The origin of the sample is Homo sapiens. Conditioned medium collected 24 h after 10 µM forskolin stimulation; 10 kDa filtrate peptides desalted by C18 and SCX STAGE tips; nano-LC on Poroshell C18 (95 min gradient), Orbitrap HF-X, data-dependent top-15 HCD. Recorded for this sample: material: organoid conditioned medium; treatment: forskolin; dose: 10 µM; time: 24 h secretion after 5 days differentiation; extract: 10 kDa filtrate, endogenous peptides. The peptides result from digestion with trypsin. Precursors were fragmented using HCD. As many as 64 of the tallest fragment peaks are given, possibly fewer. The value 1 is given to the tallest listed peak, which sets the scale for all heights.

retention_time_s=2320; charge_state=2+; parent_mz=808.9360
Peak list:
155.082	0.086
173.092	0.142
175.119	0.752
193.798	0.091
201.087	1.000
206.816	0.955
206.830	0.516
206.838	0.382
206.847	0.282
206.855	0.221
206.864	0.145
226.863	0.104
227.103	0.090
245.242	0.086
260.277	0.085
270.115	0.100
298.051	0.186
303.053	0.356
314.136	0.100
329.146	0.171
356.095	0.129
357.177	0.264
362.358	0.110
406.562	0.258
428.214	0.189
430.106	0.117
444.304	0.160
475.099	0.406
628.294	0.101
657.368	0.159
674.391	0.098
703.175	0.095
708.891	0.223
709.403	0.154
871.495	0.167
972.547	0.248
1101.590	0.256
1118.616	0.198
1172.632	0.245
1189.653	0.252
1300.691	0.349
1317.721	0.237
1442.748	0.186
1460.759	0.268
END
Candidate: AEVGAAETTLTELRR
Confidence: almost certain
Could also be: n/a
Matched intensity: 50% | Bond coverage: 9 of 14 | From protein: Keratin, type I cytoskeletal 18 (KRT18, P05783) | Specificity: one end was not made by the enzyme | Order taken from the database: A1-E2, T8-L10, T11-E12, L13-R14
Ions assigned: {"a2": 173.092, "y1": 175.119, "b2": 201.087, "int. GAAE": 329.146, "b4": 357.177, "b5": 428.214, "y3": 444.304, "b7": 628.294, "y5-NH3": 657.368, "y5": 674.391, "y13 2+": 708.891, "y7-NH3": 871.495, "y8-NH3": 972.547, "y9-NH3": 1101.590, "y9": 1118.616, "y10-NH3": 1172.632, "y10": 1189.653, "y12-NH3": 1300.691, "y12": 1317.721, "b14": 1442.748}